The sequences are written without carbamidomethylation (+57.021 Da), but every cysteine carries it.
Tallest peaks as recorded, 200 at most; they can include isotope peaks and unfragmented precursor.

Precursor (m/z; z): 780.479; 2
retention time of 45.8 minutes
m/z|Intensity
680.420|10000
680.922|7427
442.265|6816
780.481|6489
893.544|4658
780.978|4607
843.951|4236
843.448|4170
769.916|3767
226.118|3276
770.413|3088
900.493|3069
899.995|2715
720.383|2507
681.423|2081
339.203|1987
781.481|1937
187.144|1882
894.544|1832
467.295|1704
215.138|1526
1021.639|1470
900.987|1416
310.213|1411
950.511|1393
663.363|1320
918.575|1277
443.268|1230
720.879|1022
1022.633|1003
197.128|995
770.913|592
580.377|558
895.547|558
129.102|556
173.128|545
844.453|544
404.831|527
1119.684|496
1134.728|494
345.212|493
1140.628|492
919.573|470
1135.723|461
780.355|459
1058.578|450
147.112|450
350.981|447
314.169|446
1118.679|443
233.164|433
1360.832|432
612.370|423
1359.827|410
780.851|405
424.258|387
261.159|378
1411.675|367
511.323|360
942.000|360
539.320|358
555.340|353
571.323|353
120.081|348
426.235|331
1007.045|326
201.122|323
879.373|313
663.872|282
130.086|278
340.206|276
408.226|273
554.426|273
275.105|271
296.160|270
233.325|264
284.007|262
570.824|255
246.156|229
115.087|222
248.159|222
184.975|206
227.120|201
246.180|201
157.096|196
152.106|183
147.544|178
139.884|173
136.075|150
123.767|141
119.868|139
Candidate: SLPQLKPALGLPPTK (confidence 0.99)
Calculated monoisotopic mass: 1558.9447 Da; Intensity explained: 57%; Bond coverage: 10 of 14; Source protein: Amelotin (AMTN, Q6UX39); Taxon: Homo sapiens
Peak assignments:
129.102 y1-18
130.086 y1-17
147.112 y1
173.128 a2
201.122 b2
226.118 PQ internal
227.120 PQ internal+i
248.159 y2
296.160 PPT internal
339.203 LPQ internal
340.206 LPQ internal+i
345.212 y3
408.226 b4-18
424.258 y4-18
426.235 b4
442.265 y4
443.268 y4+i
467.295 PQLK internal
511.323 y10(2+)
539.320 b5
555.340 y5
612.370 y6
680.420 y13(2+)
680.922 y13(2+)+i
681.423 y13(2+)+2i
780.481 precursor(2+)
780.978 precursor(2+)+i
781.481 precursor(2+)+2i
893.544 y9
894.544 y9+i
895.547 y9+2i
1021.639 y10
1118.679 b11
1119.684 b11+i
1134.728 y11
1135.723 y11+i
1359.827 y13
1360.832 y13+i

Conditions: The sample was prepared from Homo sapiens. The enzyme used for digestion was trypsin. Fragmentation type: HCD.